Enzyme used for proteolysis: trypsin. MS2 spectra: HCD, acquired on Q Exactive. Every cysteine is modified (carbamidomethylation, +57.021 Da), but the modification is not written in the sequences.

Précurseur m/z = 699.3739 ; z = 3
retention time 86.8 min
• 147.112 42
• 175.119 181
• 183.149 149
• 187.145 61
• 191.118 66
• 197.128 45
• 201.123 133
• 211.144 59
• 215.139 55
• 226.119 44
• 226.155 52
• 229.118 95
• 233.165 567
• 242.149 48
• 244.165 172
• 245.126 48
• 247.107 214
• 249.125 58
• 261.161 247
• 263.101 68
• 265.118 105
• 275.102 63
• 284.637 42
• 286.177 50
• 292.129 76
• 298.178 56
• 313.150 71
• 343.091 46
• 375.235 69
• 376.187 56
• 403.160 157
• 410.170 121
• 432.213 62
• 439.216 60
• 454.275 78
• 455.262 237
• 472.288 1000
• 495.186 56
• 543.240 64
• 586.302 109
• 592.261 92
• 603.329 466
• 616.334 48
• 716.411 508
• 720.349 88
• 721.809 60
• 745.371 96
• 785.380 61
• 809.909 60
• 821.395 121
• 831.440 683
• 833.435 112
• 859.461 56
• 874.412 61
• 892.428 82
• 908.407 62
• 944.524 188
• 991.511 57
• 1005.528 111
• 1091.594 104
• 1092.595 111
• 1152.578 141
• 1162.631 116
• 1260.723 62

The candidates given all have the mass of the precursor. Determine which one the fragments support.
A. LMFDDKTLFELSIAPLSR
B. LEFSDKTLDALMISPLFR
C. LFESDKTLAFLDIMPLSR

Answer: C, LFESDKTLAFLDIMPLSR. Compare the matched b and y ions: 3 for A, 6 for B and 14 for C.

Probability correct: 0.99
Interpreted peaks: 175.119 y1+, 183.149 int PL-CO, 187.145 int TL-CO, 197.128 int TL-H2O, 201.123 int LS, 211.144 int PL, 215.139 int TL, 229.118 int LD, 233.165 a2+, 245.126 y2-NH3+, 261.161 b2+, 286.177 int TLA, 298.178 int PLS, 375.235 y3+, 376.187 int FLD, 454.275 y4-H2O+, 455.262 y4-NH3+, 472.288 y4+, 586.302 y5-NH3+, 592.261 b5+, 603.329 y5+, 716.411 y6+, 720.349 b6+, 821.395 b7+, 831.440 y7+, 944.524 y8+, 1005.528 b9+, 1091.594 y9+, 1092.595 y9+ isotope, 1162.631 y10+